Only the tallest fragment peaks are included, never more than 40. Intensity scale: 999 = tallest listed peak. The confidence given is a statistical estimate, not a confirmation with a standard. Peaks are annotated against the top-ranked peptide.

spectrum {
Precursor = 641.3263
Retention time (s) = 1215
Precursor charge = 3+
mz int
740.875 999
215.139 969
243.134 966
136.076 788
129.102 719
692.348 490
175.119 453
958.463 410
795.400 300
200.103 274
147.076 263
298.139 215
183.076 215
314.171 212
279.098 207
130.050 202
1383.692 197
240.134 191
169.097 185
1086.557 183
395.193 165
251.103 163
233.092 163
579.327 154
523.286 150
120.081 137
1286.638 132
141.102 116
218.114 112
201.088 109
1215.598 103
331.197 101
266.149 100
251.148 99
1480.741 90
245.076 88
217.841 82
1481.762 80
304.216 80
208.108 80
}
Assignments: 120.08 is imm. F; 136.08 is imm. Y; 141.10 is int. PA-CO; 169.10 is int. PA; 175.12 is y1; 183.08 is int. EA-H2O; 200.10 is int. AQ; 201.09 is int. EA; 215.14 is a2; 233.09 is int. YS-H2O; 243.13 is b2; 251.10 is int. YS; 266.15 is int. PPA; 298.14 is int. PAE; 314.17 is b3; 395.19 is int. PPAE; 523.29 is int. PPAEK; 579.33 is y4; 692.35 is y11++; 740.88 is y12++; 795.40 is y6; 958.46 is y7; 1086.56 is y8; 1215.60 is y9; 1286.64 is y10; 1383.69 is y11; 1480.74 is y12
Likeliest peptide: LEAQPPAEKYSEFEKR
Match confidence: very strong
Matched intensity: 79% | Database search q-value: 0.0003 | Observed mass: 1920.957 Da | Residues whose order the peaks leave open: L1-E2, S11-E12, F13-K15

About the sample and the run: Conditions of this sample: organism: Alternaria alternata; material: resting conidia. Protein cleavage by trypsin. Instrument of acquisition: Q Exactive.